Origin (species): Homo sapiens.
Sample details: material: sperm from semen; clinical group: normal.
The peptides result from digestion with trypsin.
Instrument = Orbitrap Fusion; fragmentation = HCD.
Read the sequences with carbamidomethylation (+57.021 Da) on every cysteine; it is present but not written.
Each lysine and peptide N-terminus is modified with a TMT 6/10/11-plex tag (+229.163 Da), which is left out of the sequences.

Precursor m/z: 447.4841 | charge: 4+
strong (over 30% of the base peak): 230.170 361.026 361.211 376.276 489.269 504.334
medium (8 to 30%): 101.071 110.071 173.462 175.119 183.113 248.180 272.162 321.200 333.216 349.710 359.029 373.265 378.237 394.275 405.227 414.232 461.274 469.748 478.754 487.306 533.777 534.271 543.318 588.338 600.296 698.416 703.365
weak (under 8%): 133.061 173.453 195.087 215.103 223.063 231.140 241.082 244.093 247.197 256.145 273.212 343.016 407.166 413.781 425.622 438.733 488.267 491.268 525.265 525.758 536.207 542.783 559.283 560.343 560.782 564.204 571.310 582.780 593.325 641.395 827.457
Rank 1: MQVDQEEGHQK
Probability correct: 0.99
Competing matches: n/a
Calculated monoisotopic mass: 1785.9085 Da; Share of listed intensity explained: 66%; Bond coverage: 10 of 10; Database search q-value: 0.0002; Protein match: Heat shock 70 kDa protein 4L (HSPA4L, O95757); Organism: Homo sapiens
Annotation:
b2 489.269
b1 361.211
y2 504.334
tag ion 230.170
y1 376.276
y7-NH3 2+ 534.271
imm. H 110.071
y3 2+ 321.200
y8 2+ 600.296
b4 703.365
y6-H2O 2+ 469.748
b3 588.338
y4 698.416
y7-H2O 2+ 533.777
a2 461.274
y4 2+ 349.710
y2-NH3 487.306
y6 2+ 478.754
a1 333.216
y5 2+ 414.232
y5-H2O 2+ 405.227
imm. Q 101.071
y3 641.395
b3-NH3 571.310
internal GH 195.087
internal DQ 244.093
y5 827.457
a3 560.343
y7 2+ 542.783
internal VD 215.103